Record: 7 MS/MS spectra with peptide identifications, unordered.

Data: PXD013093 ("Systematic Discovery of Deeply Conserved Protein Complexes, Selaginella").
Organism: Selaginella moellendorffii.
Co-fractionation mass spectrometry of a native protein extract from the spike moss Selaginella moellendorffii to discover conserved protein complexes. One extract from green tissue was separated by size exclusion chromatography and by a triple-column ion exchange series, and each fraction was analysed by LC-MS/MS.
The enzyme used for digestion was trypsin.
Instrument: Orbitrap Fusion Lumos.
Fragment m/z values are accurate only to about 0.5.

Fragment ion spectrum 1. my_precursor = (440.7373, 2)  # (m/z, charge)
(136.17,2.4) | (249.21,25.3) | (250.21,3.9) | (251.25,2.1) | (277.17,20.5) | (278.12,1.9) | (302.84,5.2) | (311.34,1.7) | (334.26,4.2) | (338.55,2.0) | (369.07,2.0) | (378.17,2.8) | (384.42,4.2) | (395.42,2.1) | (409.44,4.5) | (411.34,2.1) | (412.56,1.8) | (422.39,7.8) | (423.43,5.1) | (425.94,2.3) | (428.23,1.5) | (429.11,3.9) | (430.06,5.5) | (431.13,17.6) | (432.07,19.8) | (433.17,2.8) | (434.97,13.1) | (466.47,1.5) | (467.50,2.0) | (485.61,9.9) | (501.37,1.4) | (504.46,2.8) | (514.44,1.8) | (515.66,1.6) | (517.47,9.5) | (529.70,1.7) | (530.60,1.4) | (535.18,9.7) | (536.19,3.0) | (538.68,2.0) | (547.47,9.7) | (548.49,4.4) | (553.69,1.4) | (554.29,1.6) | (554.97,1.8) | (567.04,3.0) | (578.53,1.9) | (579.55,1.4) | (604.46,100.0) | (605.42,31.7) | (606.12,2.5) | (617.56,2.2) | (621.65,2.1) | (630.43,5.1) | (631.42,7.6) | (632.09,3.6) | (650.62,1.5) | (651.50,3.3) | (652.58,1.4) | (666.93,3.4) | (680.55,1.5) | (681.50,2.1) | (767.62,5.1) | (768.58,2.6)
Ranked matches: {"LYGPFQR": "98%"}
Fragment matches: 604.46 -> y5, 605.42 -> y5 M+1, 249.21 -> a2, 277.17 -> b2, 432.07 -> precursor-H2O++, 431.13 -> b4, 547.47 -> y4, 548.49 -> y4 M+1, 334.26 -> b3, 136.17 -> immonium Y

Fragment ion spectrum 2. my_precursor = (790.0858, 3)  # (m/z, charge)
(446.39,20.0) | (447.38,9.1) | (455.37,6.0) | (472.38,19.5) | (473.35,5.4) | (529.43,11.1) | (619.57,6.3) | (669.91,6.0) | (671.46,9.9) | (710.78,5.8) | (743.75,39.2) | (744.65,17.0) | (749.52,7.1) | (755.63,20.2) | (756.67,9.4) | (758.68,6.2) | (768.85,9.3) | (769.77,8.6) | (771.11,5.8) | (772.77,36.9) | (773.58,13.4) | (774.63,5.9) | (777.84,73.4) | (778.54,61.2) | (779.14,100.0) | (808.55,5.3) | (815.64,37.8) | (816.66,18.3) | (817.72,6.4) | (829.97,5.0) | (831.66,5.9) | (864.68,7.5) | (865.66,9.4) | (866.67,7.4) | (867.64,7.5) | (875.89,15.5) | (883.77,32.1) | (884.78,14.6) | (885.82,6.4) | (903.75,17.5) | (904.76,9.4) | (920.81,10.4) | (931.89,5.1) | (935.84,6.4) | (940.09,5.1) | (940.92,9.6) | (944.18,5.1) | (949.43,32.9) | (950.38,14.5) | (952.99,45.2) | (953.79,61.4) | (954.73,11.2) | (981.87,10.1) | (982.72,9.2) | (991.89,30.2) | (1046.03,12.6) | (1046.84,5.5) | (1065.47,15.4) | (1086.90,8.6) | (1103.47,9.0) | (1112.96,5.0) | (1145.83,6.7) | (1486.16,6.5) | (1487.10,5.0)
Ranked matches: {"RWADILKPGSVNTDPVFPNNK": "90%"}
Fragment matches: 777.84 -> b14++, 743.75 -> y14++, 815.64 -> y7, 949.43 -> b17++, 883.77 -> b7, 755.63 -> b6, 472.38 -> y4, 816.66 -> y7 M+1, 875.89 -> b16++, 884.78 -> b7 M+1, 529.43 -> b4, 920.81 -> y17++, 865.66 -> b7-H2O, 756.67 -> b6 M+1, 1145.83 -> y10, 619.57 -> y5, 455.37 -> y4-NH3, 473.35 -> y4 M+1

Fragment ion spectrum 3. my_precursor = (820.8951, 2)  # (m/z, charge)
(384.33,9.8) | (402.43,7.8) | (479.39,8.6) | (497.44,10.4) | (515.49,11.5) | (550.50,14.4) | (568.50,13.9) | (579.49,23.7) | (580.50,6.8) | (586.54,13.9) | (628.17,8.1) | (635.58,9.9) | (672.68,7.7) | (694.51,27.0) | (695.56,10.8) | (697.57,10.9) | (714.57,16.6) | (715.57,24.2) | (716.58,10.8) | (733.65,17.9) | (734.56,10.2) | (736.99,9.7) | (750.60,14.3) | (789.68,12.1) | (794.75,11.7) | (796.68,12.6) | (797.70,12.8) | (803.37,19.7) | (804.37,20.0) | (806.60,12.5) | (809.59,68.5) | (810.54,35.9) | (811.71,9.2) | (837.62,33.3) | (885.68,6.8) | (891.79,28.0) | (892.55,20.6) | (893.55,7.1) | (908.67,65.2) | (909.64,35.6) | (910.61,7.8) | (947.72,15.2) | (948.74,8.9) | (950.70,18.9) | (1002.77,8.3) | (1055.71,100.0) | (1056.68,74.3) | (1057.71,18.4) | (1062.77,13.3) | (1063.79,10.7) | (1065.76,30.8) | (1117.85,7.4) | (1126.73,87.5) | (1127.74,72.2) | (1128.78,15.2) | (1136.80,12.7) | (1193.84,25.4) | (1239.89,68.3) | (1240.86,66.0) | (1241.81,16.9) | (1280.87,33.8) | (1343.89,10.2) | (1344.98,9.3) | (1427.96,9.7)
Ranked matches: {"GGSTVIAFVDDPDGYK": "90%"}
Fragment matches: 1055.71 -> y9, 1126.73 -> y10, 1056.68 -> y9 M+1, 1127.74 -> y10 M+1, 809.59 -> y7, 1239.89 -> y11, 1240.86 -> y11 M+1, 908.67 -> y8, 810.54 -> y7 M+1, 909.64 -> y8 M+1, 694.51 -> y6, 715.57 -> b8-H2O, 579.49 -> y5, 733.65 -> b8, 947.72 -> b10, 586.54 -> b7, 568.50 -> b7-H2O, 1062.77 -> b11, 515.49 -> b6, 695.56 -> y6 M+1, 716.58 -> b8-H2O M+1, 1063.79 -> b11 M+1, 497.44 -> b6-H2O, 734.56 -> b8 M+1, 384.33 -> b5-H2O, 948.74 -> b10 M+1, 402.43 -> b5, 580.50 -> y5 M+1

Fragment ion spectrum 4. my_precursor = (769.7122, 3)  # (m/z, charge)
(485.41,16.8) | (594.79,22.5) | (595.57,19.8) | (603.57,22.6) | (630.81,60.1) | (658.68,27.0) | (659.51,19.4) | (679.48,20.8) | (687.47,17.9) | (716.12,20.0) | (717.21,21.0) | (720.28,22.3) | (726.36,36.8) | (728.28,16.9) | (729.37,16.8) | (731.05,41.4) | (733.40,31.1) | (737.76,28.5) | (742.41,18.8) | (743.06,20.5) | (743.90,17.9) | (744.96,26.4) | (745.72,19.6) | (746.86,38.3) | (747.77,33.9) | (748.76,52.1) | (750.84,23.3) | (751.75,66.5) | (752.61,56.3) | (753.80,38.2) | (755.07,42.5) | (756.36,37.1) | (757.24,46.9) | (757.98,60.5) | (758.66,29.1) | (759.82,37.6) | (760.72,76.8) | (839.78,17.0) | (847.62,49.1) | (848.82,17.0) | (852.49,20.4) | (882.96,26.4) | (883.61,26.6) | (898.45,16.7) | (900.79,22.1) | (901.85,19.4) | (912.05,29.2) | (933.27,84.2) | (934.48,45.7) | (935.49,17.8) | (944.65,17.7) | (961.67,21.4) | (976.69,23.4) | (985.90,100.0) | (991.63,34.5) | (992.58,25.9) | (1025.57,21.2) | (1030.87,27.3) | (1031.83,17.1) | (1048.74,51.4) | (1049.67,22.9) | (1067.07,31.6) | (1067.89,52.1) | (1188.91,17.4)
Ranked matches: {"AVAHQPVSVAIDAGGSSM(ox)QFYR": "99%"}
Fragment matches: 985.90 -> b20++, 760.72 -> y5, 630.81 -> b13++, 1048.74 -> y9, 847.62 -> y6, 731.05 -> b16++, 759.82 -> y14++, 991.63 -> y8, 1067.07 -> b21++, 912.05 -> b19++, 992.58 -> y8 M+1, 1049.67 -> y9 M+1, 852.49 -> y16++, 687.47 -> b15++, 1188.91 -> b12, 485.41 -> y3

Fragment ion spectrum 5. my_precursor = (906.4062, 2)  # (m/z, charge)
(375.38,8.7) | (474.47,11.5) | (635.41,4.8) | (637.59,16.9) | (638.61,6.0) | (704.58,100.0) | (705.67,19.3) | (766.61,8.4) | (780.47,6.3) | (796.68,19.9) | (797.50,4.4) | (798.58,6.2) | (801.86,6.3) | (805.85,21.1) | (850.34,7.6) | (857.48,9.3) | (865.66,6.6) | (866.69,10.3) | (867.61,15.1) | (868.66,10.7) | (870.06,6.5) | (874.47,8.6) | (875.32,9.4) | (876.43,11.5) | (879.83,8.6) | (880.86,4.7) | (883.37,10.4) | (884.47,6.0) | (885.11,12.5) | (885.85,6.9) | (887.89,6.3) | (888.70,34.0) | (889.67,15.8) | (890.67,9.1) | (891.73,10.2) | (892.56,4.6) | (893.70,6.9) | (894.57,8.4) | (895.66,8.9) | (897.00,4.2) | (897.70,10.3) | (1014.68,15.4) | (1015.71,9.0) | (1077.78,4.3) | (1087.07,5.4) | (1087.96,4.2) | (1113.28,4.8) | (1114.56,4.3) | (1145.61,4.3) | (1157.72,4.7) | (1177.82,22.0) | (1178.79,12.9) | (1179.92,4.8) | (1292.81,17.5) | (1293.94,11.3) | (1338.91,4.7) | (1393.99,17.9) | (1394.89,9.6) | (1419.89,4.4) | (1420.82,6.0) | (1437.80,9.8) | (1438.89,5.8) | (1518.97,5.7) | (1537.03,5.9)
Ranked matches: {"TTSETDYM(ox)TEYVVTR": "99%"}
Fragment matches: 1177.82 -> y9, 805.85 -> y13++, 796.68 -> y13-H2O++, 1393.99 -> y11, 1292.81 -> y10, 637.59 -> y5, 1014.68 -> y8, 867.61 -> y7, 1178.79 -> y9 M+1, 474.47 -> y4, 1293.94 -> y10 M+1, 868.66 -> y7 M+1, 897.70 -> precursor-H2O++, 1437.80 -> b12, 1394.89 -> y11 M+1, 1015.71 -> y8 M+1, 375.38 -> y3, 766.61 -> y6, 780.47 -> b7-H2O, 798.58 -> b7, 638.61 -> y5 M+1, 1537.03 -> b13, 1438.89 -> b12 M+1, 1518.97 -> b13-H2O, 635.41 -> b6, 1157.72 -> b10-H2O, 1419.89 -> b12-H2O

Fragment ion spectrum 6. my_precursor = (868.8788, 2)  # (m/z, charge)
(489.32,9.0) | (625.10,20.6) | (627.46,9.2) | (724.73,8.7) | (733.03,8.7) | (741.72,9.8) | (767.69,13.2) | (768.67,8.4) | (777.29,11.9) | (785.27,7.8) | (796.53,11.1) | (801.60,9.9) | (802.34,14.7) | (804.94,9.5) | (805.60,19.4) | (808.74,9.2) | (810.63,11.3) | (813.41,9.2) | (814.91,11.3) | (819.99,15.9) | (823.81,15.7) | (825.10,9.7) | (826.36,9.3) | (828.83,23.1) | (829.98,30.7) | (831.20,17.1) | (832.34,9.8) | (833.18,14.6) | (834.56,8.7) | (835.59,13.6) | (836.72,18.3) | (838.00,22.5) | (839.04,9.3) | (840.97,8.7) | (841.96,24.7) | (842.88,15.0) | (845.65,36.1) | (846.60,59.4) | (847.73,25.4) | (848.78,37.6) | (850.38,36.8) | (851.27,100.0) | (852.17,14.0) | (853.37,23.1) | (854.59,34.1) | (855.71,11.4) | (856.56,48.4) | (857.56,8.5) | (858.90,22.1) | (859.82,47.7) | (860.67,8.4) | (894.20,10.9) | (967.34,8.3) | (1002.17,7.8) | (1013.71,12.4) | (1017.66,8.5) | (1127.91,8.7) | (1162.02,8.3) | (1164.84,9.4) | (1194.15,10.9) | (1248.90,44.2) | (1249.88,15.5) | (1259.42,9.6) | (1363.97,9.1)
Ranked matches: {"SNATDPEDDETTGLGSK": "90%"}
Fragment matches: 859.82 -> precursor-H2O++, 1248.90 -> y12, 1249.88 -> y12 M+1, 1259.42 -> b12-NH3, 489.32 -> b5, 733.03 -> y14++

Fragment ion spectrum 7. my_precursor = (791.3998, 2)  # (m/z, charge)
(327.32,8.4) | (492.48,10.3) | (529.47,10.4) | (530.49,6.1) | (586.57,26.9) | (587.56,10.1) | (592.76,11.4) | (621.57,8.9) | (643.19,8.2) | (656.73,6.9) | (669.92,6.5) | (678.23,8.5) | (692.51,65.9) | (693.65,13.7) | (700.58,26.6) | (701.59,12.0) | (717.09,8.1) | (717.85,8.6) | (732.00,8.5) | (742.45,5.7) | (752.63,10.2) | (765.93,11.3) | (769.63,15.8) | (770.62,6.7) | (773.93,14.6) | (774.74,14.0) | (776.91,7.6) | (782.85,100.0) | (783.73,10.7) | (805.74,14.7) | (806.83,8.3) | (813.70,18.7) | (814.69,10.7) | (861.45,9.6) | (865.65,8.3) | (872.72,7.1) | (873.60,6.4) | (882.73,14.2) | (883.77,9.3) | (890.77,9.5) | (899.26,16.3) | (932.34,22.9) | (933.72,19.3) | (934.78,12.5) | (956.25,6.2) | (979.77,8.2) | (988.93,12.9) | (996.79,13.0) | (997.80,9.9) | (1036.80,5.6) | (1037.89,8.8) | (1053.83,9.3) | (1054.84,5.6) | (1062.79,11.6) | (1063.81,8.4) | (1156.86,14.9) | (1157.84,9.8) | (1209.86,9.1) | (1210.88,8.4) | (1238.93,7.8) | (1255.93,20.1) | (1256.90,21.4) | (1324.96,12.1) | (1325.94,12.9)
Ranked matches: {"EKDFEQIAEFLGR": "99%"}
Fragment matches: 782.85 -> precursor-H2O++, 692.51 -> y6, 933.72 -> y8, 805.74 -> y7, 693.65 -> y6 M+1, 934.78 -> y8 M+1, 1324.96 -> y11, 1062.79 -> y9, 492.48 -> y4, 890.77 -> b7, 1209.86 -> y10, 621.57 -> y5, 1210.88 -> y10 M+1, 1063.81 -> y9 M+1, 327.32 -> y3-H2O, 806.83 -> y7 M+1, 872.72 -> b7-H2O